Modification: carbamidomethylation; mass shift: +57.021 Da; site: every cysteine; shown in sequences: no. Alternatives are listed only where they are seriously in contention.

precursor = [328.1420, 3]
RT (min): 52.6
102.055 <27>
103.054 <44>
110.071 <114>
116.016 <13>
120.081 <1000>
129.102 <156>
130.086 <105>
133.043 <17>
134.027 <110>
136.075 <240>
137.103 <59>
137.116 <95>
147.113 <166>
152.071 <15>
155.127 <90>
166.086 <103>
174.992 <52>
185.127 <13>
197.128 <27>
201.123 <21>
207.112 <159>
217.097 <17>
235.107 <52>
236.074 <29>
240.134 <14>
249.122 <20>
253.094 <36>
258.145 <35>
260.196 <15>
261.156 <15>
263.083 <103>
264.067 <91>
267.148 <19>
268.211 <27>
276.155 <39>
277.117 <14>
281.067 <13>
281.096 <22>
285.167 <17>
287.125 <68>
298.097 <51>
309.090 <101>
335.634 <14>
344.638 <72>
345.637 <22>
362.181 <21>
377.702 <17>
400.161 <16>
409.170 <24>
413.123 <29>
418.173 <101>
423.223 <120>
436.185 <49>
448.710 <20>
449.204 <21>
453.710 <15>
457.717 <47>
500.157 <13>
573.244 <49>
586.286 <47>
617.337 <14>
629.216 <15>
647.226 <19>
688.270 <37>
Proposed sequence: FFDHCEK - 0.99
Modifications: only the fixed ones
Calculated monoisotopic mass: 981.4015 Da
Matched intensity: 53%
Species: Homo sapiens
Stretches of unproven order: none
Fragment matches: 102.055 (immonium E) | 110.071 (immonium H) | 120.081 (immonium F) | 129.102 (y1-H2O) | 130.086 (y1-NH3) | 133.043 (immonium C(cam)) | 147.113 (y1) | 253.094 (internal-DH) | 258.145 (y2-H2O) | 267.148 (a2) | 276.155 (y2) | 287.125 (y4++) | 298.097 (internal-HC) | 335.634 (y5-H2O++) | 344.638 (y5++) | 400.161 (internal-FDH) | 409.170 (y6-H2O++) | 413.123 (internal-DHC) | 418.173 (y6++) | 436.185 (y3) | 573.244 (y4) | 688.270 (y5)

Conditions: The sample was obtained from Homo sapiens. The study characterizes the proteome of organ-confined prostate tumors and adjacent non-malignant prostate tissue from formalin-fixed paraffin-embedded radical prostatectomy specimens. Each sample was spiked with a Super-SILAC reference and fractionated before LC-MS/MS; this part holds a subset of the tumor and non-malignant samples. Digestion was done with trypsin. Fragmentation: HCD.